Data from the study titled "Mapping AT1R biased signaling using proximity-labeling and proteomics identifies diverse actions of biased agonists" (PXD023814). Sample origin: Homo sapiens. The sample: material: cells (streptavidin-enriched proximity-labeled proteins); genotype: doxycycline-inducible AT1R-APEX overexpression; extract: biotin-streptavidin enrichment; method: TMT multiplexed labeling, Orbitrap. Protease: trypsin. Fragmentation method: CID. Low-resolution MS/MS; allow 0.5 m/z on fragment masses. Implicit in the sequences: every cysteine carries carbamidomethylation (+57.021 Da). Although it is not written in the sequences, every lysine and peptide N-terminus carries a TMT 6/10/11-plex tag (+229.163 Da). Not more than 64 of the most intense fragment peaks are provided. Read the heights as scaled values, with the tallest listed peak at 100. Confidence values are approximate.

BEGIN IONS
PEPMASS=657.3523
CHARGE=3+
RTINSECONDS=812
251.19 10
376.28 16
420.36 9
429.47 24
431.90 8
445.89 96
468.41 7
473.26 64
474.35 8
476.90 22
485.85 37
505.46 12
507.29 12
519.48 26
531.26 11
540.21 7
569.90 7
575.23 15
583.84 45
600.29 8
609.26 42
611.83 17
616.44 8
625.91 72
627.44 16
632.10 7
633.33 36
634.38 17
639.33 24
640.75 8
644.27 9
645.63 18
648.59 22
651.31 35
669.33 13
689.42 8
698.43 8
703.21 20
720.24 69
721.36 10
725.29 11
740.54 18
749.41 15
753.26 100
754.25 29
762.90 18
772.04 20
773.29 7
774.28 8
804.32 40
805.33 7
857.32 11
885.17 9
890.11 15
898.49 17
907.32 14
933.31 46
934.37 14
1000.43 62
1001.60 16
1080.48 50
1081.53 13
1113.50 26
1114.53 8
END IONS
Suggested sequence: DGEIQLDLHSCPK [secure, 99%]
Modifications: only the fixed ones | Monoisotopic mass: 1969.0345 Da | Mass error: +0.3 ppm | Share of listed intensity explained: 36% | Cleavages seen: 9 of 12 | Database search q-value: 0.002 | Species: Homo sapiens | Neutral mass: 1969.035 Da | Order not shown by the fragments: D1-E3, L6-D7
Assignments:
- 376.28: y1
- 473.26: y2
- 474.35: y2+i
- 485.85: y6(2+)
- 531.26: b3
- 600.29: y8(2+)
- 625.91: b9(2+)
- 633.33: y3
- 634.38: y3+i
- 644.27: b4
- 651.31: parent-H2O(3+)
- 669.33: b10(2+)
- 720.24: y4 or y10(2+)
- 749.41: b11(2+)
- 857.32: y5
- 1000.43: b7
- 1001.60: b7+i
- 1113.50: b8
- 1114.53: b8+i